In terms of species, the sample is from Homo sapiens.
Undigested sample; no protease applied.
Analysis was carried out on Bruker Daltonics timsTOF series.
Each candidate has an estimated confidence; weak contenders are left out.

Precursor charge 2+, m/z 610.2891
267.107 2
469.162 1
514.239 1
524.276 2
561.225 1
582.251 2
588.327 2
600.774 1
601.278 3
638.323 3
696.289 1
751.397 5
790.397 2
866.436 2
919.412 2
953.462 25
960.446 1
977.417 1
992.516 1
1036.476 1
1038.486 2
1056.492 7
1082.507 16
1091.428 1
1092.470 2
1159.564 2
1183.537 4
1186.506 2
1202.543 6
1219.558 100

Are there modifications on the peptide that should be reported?
No, nothing to report.

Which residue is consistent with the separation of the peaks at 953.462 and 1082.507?
Difference 129.045, in line with glutamate (E) (residue mass 129.043).

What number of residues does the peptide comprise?
10 residues in total.

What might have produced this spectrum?
HESDINSVRY
Match confidence: high

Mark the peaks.
mz,ion
267.11,b2
469.16,b4
524.28,y4
582.25,b5
601.28,precursor-H2O++
638.32,y5
696.29,b6
751.40,y6
866.44,y7
953.46,y8
1038.49,b9
1082.51,y9
1219.56,precursor

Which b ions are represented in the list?
b2, b4, b5, b6 and b9.

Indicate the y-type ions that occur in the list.
y4, y5, y6, y7, y8 and y9.

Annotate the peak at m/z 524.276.
The m/z 524.276 peak is y4, meaning the last 4 residues (SVRY), charge 1+.

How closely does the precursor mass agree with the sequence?
The theoretical value, m/z 610.2887, yields a relative error of +0.6 ppm.